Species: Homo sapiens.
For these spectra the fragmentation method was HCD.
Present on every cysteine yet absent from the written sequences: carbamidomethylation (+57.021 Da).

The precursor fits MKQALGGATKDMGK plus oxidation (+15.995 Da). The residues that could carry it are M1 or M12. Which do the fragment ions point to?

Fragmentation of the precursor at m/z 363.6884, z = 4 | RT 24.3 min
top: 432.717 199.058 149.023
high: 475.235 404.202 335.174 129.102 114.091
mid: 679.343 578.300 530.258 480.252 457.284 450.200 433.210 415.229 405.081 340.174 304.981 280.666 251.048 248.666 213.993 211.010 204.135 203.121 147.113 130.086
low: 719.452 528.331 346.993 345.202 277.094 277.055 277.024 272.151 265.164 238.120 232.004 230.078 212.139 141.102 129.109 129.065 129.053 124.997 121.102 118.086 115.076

Supporting ion data: b3 at 404.202, y9++ at 432.717 and b4 at 475.235. Fit: M1, not M12. Position of the modification: M1. Written out: M[Oxidation]KQALGGATKDMGK.

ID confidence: firm, 99%
Assigned peaks: 432.717 = y9++, 475.235 = b4, 129.102 = y1-H2O, 404.202 = b3, 335.174 = y3, 679.343 = y6, 204.135 = y2, 147.113 = y1, 340.174 = y6++, 578.300 = y5, 480.252 = y10-H2O++, 130.086 = y1-NH3, 450.200 = y4, 238.120 = b4++, 212.139 = b2-CH4SO